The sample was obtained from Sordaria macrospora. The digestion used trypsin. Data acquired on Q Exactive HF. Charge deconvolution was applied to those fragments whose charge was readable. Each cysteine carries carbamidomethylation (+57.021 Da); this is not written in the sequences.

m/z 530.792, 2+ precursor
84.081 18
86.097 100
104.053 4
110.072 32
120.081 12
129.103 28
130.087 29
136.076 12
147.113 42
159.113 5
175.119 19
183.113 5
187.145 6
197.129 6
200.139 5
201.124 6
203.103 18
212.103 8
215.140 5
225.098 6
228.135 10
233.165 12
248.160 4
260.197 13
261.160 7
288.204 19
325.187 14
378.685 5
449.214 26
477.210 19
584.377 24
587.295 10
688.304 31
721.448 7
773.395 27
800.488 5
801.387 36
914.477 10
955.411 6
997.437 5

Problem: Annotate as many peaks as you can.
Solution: L/I immonium = 86.097 | y1 = 147.113 | b7 = 801.387 | H immonium = 110.072 | b6 = 688.304 | y1-NH3 = 130.087 | y1-H2O = 129.103 | a7 = 773.395 | a4 = 449.214 | y5 = 584.377 | b4 = 477.210 | K-NH3 immonium = 84.081 | internal PNI = 325.187 | y2 = 260.197 | b8 = 914.477 | internal NI = 228.135 | internal PN = 212.103 | a2 = 197.129 | internal NI-CO = 200.139

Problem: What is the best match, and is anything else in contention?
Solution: [Gln->pyro-Glu]-QLDHPNIIK, probability 99%

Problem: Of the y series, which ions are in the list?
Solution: y1, y2 and y5.